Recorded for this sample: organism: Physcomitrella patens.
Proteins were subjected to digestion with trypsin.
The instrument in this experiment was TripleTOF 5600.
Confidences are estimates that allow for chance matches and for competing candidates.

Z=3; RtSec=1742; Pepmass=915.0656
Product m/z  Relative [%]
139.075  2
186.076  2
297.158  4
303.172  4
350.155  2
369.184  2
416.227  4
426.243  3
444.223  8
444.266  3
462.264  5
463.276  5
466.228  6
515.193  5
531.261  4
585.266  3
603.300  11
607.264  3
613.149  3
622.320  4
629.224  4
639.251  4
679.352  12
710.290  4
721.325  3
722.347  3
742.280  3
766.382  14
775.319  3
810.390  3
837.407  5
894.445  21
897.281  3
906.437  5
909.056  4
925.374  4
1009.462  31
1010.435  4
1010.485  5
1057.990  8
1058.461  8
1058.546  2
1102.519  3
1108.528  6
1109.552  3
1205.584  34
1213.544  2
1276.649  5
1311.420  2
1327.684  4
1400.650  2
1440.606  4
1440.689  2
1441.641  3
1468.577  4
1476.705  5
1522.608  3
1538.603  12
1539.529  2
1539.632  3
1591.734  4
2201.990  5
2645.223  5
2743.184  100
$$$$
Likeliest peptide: LNS(ph)FSPAAM(ox)HDAEAPVDGASGGVYQR [60%]; alternatively LNSFS(ph)PAAM(ox)HDAEAPVDGASGGVYQR [35%]
The site of the modification is ambiguous.
Ions assigned for the first candidate:
m/z 297.158: b3-H3PO4
m/z 303.172: y2
m/z 444.223: b4-H3PO4
m/z 531.261: b5-H3PO4
m/z 585.266: b11-H3PO4^2
m/z 603.300: y12^2
m/z 622.320: y5
m/z 629.224: b5
m/z 639.251: PAAM(ox)HD internal
m/z 679.352: y6
m/z 766.382: y7
m/z 837.407: y8
m/z 894.445: y9
m/z 909.056: p-H2O^3
m/z 925.374: b17^2
m/z 1009.462: y10
m/z 1057.990: y21^2
m/z 1108.528: y11
m/z 1205.584: y12
m/z 1276.649: y13
m/z 1440.606: b14-H3PO4
m/z 1476.705: y15
m/z 1538.603: b14
m/z 1591.734: y16
m/z 2201.990: y22
m/z 2743.184: p